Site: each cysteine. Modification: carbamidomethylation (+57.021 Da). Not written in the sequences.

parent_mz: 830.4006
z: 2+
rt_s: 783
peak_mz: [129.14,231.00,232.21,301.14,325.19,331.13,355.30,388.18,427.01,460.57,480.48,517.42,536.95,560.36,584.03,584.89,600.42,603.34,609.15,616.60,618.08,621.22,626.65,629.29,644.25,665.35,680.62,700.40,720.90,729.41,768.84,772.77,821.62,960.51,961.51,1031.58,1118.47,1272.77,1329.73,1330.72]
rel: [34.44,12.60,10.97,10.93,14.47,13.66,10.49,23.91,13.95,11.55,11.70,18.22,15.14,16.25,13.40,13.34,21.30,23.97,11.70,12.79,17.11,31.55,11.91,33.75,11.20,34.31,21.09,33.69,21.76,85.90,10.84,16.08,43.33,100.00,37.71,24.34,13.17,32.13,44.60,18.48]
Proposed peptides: {"SDKGPGSAPETATTQGR": 0.99}
Mods: none
Formula: C66H110N22O28
Theoretical neutral mass: 1658.7860 Da
Explained intensity: 60%
Cleavages seen: 8 of 16
Species: Methylorubrum extorquens
Stretches of unproven order: S1-D2, P5-G6, P9-T13, T14-Q15, G16-R17
Ion assignments:
960.51: y9
729.41: y15^2+
1329.73: y14
821.62: parent-18^2+
961.51: y9 iso1
665.35: y14^2+
629.29: b7
700.40: b8
1272.77: y13
1031.58: y10
388.18: b4
600.42: b13^2+
1330.72: y14 iso1
331.13: b3
1118.47: y11
232.21: y2

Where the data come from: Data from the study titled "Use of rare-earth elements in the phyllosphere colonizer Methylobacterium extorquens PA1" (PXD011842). The sample was obtained from Methylorubrum extorquens PA1. Sample details: strain: PA1; material: bacterial cells. Proteins were cut into peptides with trypsin. MS/MS on Orbitrap Fusion, fragmentation by HCD. Low-resolution MS/MS; allow 0.5 m/z on fragment masses.